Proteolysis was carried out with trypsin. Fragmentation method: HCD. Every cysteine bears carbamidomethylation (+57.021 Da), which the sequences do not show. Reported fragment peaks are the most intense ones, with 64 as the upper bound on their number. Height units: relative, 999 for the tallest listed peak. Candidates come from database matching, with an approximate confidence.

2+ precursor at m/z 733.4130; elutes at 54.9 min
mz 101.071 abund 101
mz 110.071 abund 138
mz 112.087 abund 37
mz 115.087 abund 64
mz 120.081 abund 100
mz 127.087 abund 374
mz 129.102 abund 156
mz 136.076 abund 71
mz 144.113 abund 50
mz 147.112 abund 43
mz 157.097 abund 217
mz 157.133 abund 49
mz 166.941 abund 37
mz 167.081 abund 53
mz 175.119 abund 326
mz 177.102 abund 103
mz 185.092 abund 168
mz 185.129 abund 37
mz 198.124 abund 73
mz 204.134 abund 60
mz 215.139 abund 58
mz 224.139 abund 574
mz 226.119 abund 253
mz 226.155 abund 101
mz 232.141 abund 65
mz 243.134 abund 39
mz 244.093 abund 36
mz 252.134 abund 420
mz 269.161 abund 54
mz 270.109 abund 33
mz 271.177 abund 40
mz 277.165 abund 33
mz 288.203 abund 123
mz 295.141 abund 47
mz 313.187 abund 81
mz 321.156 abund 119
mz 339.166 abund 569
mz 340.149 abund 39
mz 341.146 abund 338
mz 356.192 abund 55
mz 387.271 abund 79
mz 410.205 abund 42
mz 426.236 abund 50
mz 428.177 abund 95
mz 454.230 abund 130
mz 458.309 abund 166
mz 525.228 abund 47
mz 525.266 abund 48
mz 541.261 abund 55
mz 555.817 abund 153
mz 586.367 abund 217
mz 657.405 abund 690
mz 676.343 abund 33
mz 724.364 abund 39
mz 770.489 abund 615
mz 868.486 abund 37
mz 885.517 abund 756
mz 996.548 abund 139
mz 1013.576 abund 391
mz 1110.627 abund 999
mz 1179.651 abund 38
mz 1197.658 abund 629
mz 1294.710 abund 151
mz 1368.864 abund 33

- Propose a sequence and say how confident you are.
  (carb)-KPSPQDIAQAVLR, 0.99

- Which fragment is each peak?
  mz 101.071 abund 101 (imm. Q)
mz 110.071 abund 138 (?)
mz 112.087 abund 37 (imm. R-NH3)
mz 115.087 abund 64 (?)
mz 120.081 abund 100 (?)
mz 127.087 abund 374 (?)
mz 129.102 abund 156 (?)
mz 136.076 abund 71 (?)
mz 144.113 abund 50 (a1)
mz 147.112 abund 43 (?)
mz 157.097 abund 217 (internal-PS-CO)
mz 157.133 abund 49 (internal-IA-CO)
mz 166.941 abund 37 (?)
mz 167.081 abund 53 (internal-PS-H2O)
mz 175.119 abund 326 (y1)
mz 177.102 abund 103 (?)
mz 185.092 abund 168 (internal-PS)
mz 185.129 abund 37 (internal-IA)
mz 198.124 abund 73 (internal-PQ-CO)
mz 204.134 abund 60 (?)
mz 215.139 abund 58 (?)
mz 224.139 abund 574 (?)
mz 226.119 abund 253 (internal-PQ)
mz 226.155 abund 101 (?)
mz 232.141 abund 65 (?)
mz 243.134 abund 39 (?)
mz 244.093 abund 36 (internal-QD)
mz 252.134 abund 420 (b2-NH3)
mz 269.161 abund 54 (b2)
mz 270.109 abund 33 (?)
mz 271.177 abund 40 (y2-NH3)
mz 277.165 abund 33 (?)
mz 288.203 abund 123 (y2)
mz 295.141 abund 47 (?)
mz 313.187 abund 81 (internal-IAQ)
mz 321.156 abund 119 (?)
mz 339.166 abund 569 (b3-NH3)
mz 340.149 abund 39 (?)
mz 341.146 abund 338 (internal-PQD)
mz 356.192 abund 55 (b3)
mz 387.271 abund 79 (y3)
mz 410.205 abund 42 (internal-PSPQ)
mz 426.236 abund 50 (?)
mz 428.177 abund 95 (internal-SPQD)
mz 454.230 abund 130 (internal-PQDI)
mz 458.309 abund 166 (y4)
mz 525.228 abund 47 (internal-PSPQD)
mz 525.266 abund 48 (internal-PQDIA)
mz 541.261 abund 55 (?)
mz 555.817 abund 153 (y10^2)
mz 586.367 abund 217 (y5)
mz 657.405 abund 690 (y6)
mz 676.343 abund 33 (?)
mz 724.364 abund 39 (?)
mz 770.489 abund 615 (y7)
mz 868.486 abund 37 (y8-NH3)
mz 885.517 abund 756 (y8)
mz 996.548 abund 139 (y9-NH3)
mz 1013.576 abund 391 (y9)
mz 1110.627 abund 999 (y10)
mz 1179.651 abund 38 (y11-H2O)
mz 1197.658 abund 629 (y11)
mz 1294.710 abund 151 (y12)
mz 1368.864 abund 33 (?)

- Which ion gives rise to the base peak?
  For m/z 1110.627, the assignment is y10: the last 10 residues (PQDIAQAVLR), charge 1+.

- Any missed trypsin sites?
  Zero.

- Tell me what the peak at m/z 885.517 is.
  The annotation at m/z 885.517 is y8, which stands for the last 8 residues (DIAQAVLR), charge 1+.

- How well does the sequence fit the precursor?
  Using the theoretical m/z of 733.4097, one obtains an error of +4.5 ppm.